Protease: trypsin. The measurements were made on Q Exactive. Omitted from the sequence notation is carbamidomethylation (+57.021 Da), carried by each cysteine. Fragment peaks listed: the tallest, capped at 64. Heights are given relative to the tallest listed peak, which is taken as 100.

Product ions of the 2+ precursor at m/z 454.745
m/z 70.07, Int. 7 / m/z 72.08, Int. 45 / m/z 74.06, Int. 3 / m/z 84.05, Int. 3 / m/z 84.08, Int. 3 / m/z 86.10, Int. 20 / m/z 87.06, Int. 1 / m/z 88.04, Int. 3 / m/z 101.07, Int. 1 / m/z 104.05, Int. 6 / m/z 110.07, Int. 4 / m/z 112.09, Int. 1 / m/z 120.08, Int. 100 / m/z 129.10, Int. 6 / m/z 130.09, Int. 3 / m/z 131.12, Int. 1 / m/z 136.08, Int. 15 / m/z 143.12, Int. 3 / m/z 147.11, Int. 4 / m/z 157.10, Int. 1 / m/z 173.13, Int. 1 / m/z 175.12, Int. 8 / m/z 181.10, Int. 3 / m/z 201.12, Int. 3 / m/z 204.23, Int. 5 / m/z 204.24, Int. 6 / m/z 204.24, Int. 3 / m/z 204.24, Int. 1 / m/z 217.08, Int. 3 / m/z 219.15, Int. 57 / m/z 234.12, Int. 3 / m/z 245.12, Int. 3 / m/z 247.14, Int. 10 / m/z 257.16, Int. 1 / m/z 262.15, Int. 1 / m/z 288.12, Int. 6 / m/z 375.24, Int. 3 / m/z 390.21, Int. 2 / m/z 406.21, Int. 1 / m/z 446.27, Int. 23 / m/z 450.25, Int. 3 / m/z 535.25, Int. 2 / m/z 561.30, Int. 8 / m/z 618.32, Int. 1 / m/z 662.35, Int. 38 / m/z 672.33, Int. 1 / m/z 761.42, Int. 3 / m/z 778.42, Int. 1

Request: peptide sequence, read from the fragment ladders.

The precursor ion at m/z 454.745 carries charge 2+, so its neutral mass is 907.475 Da.

The y ions, taken from the C-terminus, build up from water plus a proton (19.018):
y1 175.12: +156.10 = R
y2 262.15: +87.03 = S
y3 375.24: +113.09 = L/I
y4 446.27: +71.03 = A
y5 561.30: +115.03 = D
y6 662.35: +101.05 = T
y7 761.42: +99.07 = V
Between the last y ion and the whole peptide (MH+): 147.06 = F

FVTDALSR matches; calculated mass 907.476 Da. The steps do not tell L from I, so the letters chosen there are not shown by the ladders.

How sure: confident
Peak labels: 175.12 y1, 262.15 y2, 375.24 y3, 446.27 y4, 561.30 y5, 662.35 y6, 761.42 y7, 247.14 b2, 245.12 y2-NH3, 219.15 a2, 173.13 int. VT-CO, 201.12 int. VT, 217.08 int. TD, 288.12 int. TDA, 72.08 V immonium, 74.06 T immonium, 86.10 L/I immonium, 88.04 D immonium, 112.09 R-NH3 immonium, 120.08 F immonium